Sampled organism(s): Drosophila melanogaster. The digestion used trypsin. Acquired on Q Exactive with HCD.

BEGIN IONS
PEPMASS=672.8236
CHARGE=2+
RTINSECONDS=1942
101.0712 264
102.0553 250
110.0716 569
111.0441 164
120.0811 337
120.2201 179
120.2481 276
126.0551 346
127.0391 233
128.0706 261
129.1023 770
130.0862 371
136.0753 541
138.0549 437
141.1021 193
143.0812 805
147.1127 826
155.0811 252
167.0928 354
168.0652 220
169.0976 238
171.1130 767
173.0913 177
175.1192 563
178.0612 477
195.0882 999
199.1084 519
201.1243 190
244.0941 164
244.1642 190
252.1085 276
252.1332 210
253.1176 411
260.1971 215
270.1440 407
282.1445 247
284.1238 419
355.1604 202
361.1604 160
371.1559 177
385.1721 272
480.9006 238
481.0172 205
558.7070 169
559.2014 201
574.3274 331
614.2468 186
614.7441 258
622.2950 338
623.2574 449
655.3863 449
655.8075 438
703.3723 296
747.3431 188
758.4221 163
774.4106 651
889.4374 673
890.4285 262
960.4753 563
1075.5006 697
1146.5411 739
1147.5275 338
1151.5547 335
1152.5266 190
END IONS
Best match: TPADADAESIQAR
Assignment confidence: 0.99
Modifications: none
Mass error: +0.7 ppm
Matched intensity: 36%
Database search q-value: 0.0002
Neutral mass: 1343.633 Da
Order not fixed by the main ion series: S9-A12
Assigned peaks:
ion	m/z
y1	175.1192
y5	574.3274
y6	703.3723
y7	774.4106
y8	889.4374
y9	960.4753
y10	1075.5006
y11	1146.5411
y12²⁺	622.2950
b2	199.1084
b3	270.1440
b4	385.1721
b3-H2O	252.1332
b12-H2O	1152.5266
a2	171.1130
internal-PAD	284.1238
internal-PADA	355.1604
imm Q	101.0712
imm E	102.0553